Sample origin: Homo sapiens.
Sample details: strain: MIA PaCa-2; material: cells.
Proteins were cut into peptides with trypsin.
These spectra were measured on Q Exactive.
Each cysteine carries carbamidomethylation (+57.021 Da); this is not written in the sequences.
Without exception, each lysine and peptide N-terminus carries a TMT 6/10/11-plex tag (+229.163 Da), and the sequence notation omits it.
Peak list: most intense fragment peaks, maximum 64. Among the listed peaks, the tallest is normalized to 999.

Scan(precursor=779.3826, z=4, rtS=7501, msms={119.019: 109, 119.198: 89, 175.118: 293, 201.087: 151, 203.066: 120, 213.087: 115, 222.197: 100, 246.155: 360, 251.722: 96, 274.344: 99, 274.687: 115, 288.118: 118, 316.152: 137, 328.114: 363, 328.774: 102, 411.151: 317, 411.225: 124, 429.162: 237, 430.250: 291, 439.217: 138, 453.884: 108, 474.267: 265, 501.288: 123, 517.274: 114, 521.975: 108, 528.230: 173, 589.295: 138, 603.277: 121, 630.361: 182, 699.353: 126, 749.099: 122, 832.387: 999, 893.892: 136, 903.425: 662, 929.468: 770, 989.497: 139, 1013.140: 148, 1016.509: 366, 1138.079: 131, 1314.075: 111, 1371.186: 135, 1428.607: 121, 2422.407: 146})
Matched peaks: {"175.118": "y1", "246.155": "y2", "517.274": "y5", "630.361": "y6", "929.468": "y9", "430.250": "b2", "501.288": "b3", "832.387": "b6", "903.425": "b7", "1016.509": "b8", "699.353": "b5-H2O", "201.087": "int. EA", "203.066": "int. SD", "213.087": "int. PD", "288.118": "int. AES", "316.152": "int. DTV", "328.114": "int. PDD", "411.225": "int. EALP", "429.162": "int. PDDT", "528.230": "int. PDDTV"}
ID: AEAESDALPDDTVIESEALPSDIAAEAR, 90%
Molecular formula: C128[13C]4H213N32[15N]O53
Bond coverage: 10 of 27
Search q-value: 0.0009
Protein match: ATP-dependent RNA helicase DDX24 (DDX24, Q9GZR7)
Taxon: Homo sapiens
Neutral mass: 3113.501 Da